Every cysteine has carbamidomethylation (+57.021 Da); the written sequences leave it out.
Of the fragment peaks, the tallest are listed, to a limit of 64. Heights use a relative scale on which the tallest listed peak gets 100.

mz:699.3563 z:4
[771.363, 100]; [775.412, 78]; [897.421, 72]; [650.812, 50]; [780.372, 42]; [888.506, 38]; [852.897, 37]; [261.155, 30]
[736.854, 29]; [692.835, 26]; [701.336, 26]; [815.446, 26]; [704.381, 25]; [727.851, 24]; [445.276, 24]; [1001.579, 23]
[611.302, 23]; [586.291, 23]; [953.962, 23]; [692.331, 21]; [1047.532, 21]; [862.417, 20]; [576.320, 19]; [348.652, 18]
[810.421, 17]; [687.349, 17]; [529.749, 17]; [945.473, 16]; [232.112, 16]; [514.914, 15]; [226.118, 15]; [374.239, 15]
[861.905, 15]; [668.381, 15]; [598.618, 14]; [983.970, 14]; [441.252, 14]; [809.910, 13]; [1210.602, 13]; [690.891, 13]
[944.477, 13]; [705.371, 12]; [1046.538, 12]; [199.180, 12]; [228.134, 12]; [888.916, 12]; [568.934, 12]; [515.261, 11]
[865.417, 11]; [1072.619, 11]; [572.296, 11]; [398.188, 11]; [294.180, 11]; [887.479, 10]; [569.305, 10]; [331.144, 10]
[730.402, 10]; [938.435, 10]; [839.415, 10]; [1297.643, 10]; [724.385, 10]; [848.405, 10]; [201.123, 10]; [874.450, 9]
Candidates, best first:
- HWNAGGHALNIETASYALLAQMALNK (0.99)
Modified residues: none; Error: -2.1 ppm; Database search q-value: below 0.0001; From protein: Complement component C3 (NvC3-1, B9X080); Protein's organism: Nematostella vectensis; Precursor neutral mass: 2793.396 Da
Peaks accounted for: y2 = 261.155 | y3 = 374.239 | y4 = 445.276 | y5 = 576.320 | y6 = 704.381 | y7 = 775.412 | y9 = 1001.579 | y10 = 1072.619 | b10(2+) = 529.749 | b11(2+) = 586.291 | b12(2+) = 650.812 | b13(2+) = 701.336 | b14(2+) = 736.854 | b15(2+) = 780.372 | b16(2+) = 861.905 | b17(2+) = 897.421 | b17(3+) = 598.618 | b18(2+) = 953.962 | y6-NH3 = 687.349 | b13-H2O(2+) = 692.331 | b14-H2O(2+) = 727.851 | b15-H2O(2+) = 771.363 | b16-H2O(2+) = 852.897 | int LN = 228.134 | int AQM = 331.144 | b13-H2O(2+) isotope = 692.835

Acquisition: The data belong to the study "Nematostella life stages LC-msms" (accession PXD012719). Source organism: Nematostella vectensis. Enzyme: trypsin. Fragment spectra were generated by HCD and measured on Q Exactive.